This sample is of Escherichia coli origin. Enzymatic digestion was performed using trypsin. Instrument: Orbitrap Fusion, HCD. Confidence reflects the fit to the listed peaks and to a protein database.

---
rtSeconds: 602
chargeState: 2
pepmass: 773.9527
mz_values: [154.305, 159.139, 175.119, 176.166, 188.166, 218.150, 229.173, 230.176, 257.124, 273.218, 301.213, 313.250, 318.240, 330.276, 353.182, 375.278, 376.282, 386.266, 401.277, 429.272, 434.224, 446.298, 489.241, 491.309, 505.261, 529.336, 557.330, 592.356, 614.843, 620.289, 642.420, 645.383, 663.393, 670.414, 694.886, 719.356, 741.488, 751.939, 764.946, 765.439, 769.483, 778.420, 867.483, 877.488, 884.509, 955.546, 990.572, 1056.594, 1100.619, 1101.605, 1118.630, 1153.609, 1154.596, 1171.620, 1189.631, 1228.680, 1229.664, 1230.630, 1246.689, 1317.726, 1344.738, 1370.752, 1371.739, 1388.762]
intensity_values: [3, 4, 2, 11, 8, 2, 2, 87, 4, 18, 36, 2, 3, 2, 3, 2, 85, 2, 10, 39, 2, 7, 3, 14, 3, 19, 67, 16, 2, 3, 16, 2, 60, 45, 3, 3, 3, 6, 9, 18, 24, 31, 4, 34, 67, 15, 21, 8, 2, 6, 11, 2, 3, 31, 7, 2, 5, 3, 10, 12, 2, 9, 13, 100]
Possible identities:
1. [TMT6plex]-AQQIVDATDK[TMT6plex] (very strong, 99%)
Formula: C61[13C]8H117N15[15N]2O22
Theoretical neutral mass: 1545.8768 Da
Error: +9.1 ppm
Matched intensity: 70%
From protein: Transaldolase B (talB, P0A871)
Residues: 67-76
Measured neutral mass: 1545.891 Da
Annotation:
* 376.282 = y1
* 491.309 = y2
* 592.356 = y3
* 663.393 = y4
* 778.420 = y5
* 877.488 = y6
* 990.572 = y7
* 1118.630 = y8
* 1246.689 = y9
* 301.213 = b1
* 429.272 = b2
* 557.330 = b3
* 670.414 = b4
* 769.483 = b5
* 884.509 = b6
* 955.546 = b7
* 1056.594 = b8
* 1171.620 = b9
* 645.383 = y4-H2O
* 1100.619 = y8-H2O
* 1101.605 = y8-NH3
* 1228.680 = y9-H2O
* 1229.664 = y9-NH3
* 614.843 = y9-H2O 2+
* 867.483 = b6-NH3
* 1153.609 = b9-H2O
* 1154.596 = b9-NH3
* 273.218 = a1
* 401.277 = a2
* 529.336 = a3
* 642.420 = a4
* 741.488 = a5
* 764.946 = prec-H2O 2+
* 765.439 = prec-NH3 2+
* 257.124 = internal QQ